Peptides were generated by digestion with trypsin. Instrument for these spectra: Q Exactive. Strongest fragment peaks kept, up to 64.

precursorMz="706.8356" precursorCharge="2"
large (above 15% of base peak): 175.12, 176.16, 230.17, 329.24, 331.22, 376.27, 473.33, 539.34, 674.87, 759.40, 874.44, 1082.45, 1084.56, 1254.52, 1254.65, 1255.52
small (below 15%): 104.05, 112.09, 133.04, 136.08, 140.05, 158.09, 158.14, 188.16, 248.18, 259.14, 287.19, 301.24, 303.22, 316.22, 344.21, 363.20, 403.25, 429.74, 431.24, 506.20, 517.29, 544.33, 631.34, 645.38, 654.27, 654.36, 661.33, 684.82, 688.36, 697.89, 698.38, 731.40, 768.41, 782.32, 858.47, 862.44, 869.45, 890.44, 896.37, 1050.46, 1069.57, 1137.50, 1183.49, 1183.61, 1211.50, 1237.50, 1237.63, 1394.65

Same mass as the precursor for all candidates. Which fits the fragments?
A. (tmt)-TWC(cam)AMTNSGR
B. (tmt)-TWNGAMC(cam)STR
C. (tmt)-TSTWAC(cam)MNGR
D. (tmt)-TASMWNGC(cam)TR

The peptide is (tmt)-TWNGAMC(cam)STR (B). Tally of matched b and y ions: 5 for A, 14 for B, 3 for C and 5 for D.

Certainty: 0.99
Peak assignments: imm. M (104.05) | imm. R-NH3 (112.09) | imm. C(cam) (133.04) | y1-NH3 (158.09) | y1 (175.12) | cleaved tag (230.17) | y2-NH3 (259.14) | a1 (303.22) | b1 (331.22) | y3 (363.20) | y4-NH3 (506.20) | b2 (517.29) | b3 (631.34) | y5 (654.27) | b4 (688.36) | a5 (731.40) | b5 (759.40) | y7 (782.32) | a6 (862.44) | b6 (890.44) | y8 (896.37) | b7 (1050.46) | y9 (1082.45) | b8 (1137.50)